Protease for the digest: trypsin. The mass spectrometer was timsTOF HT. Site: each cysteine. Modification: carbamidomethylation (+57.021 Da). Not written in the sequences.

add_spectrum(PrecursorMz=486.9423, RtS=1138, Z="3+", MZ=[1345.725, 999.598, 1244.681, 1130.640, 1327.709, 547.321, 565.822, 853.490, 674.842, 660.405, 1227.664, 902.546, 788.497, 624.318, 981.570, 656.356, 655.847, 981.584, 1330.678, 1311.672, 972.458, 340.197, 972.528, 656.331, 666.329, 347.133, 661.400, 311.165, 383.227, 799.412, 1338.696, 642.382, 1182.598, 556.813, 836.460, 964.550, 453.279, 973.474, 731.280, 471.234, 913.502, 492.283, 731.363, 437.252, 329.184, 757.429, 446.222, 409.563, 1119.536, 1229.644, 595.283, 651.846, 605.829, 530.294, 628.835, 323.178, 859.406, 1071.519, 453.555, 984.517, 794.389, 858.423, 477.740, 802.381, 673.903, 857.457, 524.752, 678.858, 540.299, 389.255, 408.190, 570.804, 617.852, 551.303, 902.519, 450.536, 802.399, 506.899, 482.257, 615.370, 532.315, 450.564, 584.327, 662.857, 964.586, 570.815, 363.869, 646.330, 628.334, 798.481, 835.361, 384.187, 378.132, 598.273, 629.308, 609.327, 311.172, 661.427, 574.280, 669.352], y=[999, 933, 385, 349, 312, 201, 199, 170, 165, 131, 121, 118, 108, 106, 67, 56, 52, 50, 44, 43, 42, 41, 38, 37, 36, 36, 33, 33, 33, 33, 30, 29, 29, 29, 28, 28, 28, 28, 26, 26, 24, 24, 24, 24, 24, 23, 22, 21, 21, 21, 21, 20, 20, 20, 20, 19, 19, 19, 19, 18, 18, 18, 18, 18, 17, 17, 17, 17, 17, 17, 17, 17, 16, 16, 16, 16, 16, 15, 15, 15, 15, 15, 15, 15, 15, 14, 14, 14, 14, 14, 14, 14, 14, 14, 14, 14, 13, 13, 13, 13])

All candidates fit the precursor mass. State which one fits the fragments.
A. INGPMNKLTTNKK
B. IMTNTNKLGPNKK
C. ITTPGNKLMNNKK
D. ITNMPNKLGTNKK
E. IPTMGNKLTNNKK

D (ITNMPNKLGTNKK). Matching the b and y ions to the spectrum gives 2 for A, 3 for B, 3 for C, 12 for D and 2 for E.

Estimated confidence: confident, 99%
Marked peaks: 1345.73 -> y12 | 999.60 -> y9 | 1244.68 -> y11 | 1130.64 -> y10 | 1327.71 -> y12-H2O | 547.32 -> y5 | 565.82 -> y10 2+ | 660.41 -> y6 | 1227.66 -> y11-NH3 | 902.55 -> y8 | 788.50 -> y7 | 981.58 -> y9-H2O | 340.20 -> int PNK | 799.41 -> b7 | 556.81 -> y10-H2O 2+ | 329.18 -> b3 | 530.29 -> y5-NH3 | 389.26 -> y3 | 311.17 -> b3-H2O